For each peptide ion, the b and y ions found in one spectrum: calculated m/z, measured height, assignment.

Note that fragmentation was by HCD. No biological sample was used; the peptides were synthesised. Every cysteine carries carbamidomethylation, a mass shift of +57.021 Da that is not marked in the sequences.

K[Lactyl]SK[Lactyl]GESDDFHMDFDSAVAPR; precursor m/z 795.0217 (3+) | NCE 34
175.119/58 = y1|272.172/27 = y2|288.155/27 = b2
343.209/22 = y3|442.277/8 = y4|488.271/18 = b3
513.314/6 = y5|600.346/46 = y6|623.288/25 = y11++
696.822/14 = y12++|715.373/11 = y7|754.335/7 = y13++
862.442/31 = y8|948.397/41 = y17++|977.469/70 = y9
1048.455/18 = y18++|1091.971/15 = y19++|1108.509/100 = y10
1245.568/36 = y11|1392.636/7 = y12|1709.722/6 = y15

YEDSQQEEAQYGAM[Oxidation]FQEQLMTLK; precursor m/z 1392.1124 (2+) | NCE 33
147.113/51 = y1|260.197/64 = y2|293.113/77 = b2
361.245/90 = y3|408.140/54 = b3|492.285/80 = y4
605.369/71 = y5|862.470/62 = y7|1137.597/53 = y9
1412.691/100 = y12

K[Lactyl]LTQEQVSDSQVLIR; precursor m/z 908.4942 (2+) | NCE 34
175.119/86 = y1|288.203/20 = y2|314.207/55 = b2
415.255/41 = b3|715.446/48 = y6|917.505/100 = y8
1016.573/63 = y9|1144.632/50 = y10|1273.675/61 = y11
1401.733/25 = y12|1502.781/59 = y13

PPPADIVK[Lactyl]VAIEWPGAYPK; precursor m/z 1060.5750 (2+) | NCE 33
147.113/18 = y1|195.113/14 = b2|244.166/100 = y2
363.203/11 = b4|407.229/29 = y3|478.230/39 = b5
478.266/7 = y4|495.287/8 = b9++|530.805/11 = b10++
535.287/6 = y5|587.348/4 = b11++|591.314/15 = b6
632.340/85 = y6|651.869/3 = b12++|690.382/20 = b7
744.909/4 = b13++|793.435/14 = b14++|818.420/29 = y7
890.498/27 = b8|947.462/10 = y8|989.567/34 = b9
1012.049/30 = y18++|1060.604/56 = b10|1131.583/23 = y10
1173.688/14 = b11|1230.652/20 = y11|1302.730/32 = b12
1430.768/12 = y12|1488.810/13 = b13|1529.836/7 = y13
1642.920/3 = y14|1926.037/7 = y17

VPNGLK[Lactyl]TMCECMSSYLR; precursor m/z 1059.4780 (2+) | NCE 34
175.119/100 = y1|197.128/41 = b2|288.203/20 = y2
311.171/25 = b3|368.193/44 = b4|451.266/16 = y3
481.277/36 = b5|538.298/20 = y4|625.330/33 = y5
681.393/21 = b6|756.371/20 = y6|1921.828/34 = y15

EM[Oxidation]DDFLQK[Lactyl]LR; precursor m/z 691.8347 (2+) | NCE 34
175.119/70 = y1|277.085/5 = b2|288.203/30 = y2
488.319/67 = y3|616.378/100 = y4|729.462/92 = y5
876.530/58 = y6|991.557/34 = y7|1106.584/77 = y8

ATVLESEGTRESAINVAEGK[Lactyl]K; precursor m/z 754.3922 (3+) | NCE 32
147.113/31 = y1|173.092/40 = b2|272.160/54 = b3
302.669/3 = y5++|347.229/14 = y2|385.245/7 = b4
404.250/88 = y3|409.224/3 = y7++|465.766/3 = y8++
514.287/9 = b5|533.293/17 = y4|544.801/1 = y10++
604.330/37 = y5|630.807/4 = b12++|666.326/3 = b13++
687.373/7 = y12++|703.398/21 = y6|722.868/3 = b14++
766.407/37 = y14++|779.889/1 = b15++|817.441/45 = y7
829.423/4 = b16++|830.929/10 = y15++|874.445/99 = y16++
938.966/100 = y17++|995.508/77 = y18++|1001.563/6 = y9
1044.532/1 = b10|1045.042/36 = y19++|1058.032/3 = b20++
1088.595/15 = y10|1095.566/3 = y20++|1173.575/7 = b11
1217.637/1 = y11|1260.607/2 = b12|1331.644/11 = b13
1444.728/2 = b14|1558.771/1 = b15

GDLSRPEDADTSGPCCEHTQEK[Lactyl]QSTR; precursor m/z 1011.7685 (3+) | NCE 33
175.119/45 = y1|363.199/21 = y3|593.794/21 = y9++
691.373/40 = y5|820.416/46 = y6|870.395/55 = b8
948.474/40 = y7|1046.937/24 = y17++|1049.522/100 = y8
1056.459/65 = b10|1139.969/19 = y19++|1186.581/38 = y9
1244.539/26 = b12|1301.560/30 = b13

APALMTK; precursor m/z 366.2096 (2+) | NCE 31
147.113/24 = y1|169.097/19 = b2|240.134/4 = b3
248.160/12 = y2|330.691/100 = y6++|353.218/1 = b4
379.201/8 = y3|484.259/1 = b5|492.285/12 = y4
563.322/39 = y5|660.375/16 = y6

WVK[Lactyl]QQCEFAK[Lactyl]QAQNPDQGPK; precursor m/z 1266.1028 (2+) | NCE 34
244.166/15 = y2|286.155/6 = b2|301.187/31 = y3
429.246/36 = y4|486.271/39 = b3|544.273/10 = y5
614.330/8 = b4|641.325/100 = y6|755.368/35 = y7
883.427/12 = y8|954.464/39 = y9|1082.522/29 = y10
1282.639/31 = y11|1353.676/26 = y12|1500.744/13 = y13
1629.787/8 = y14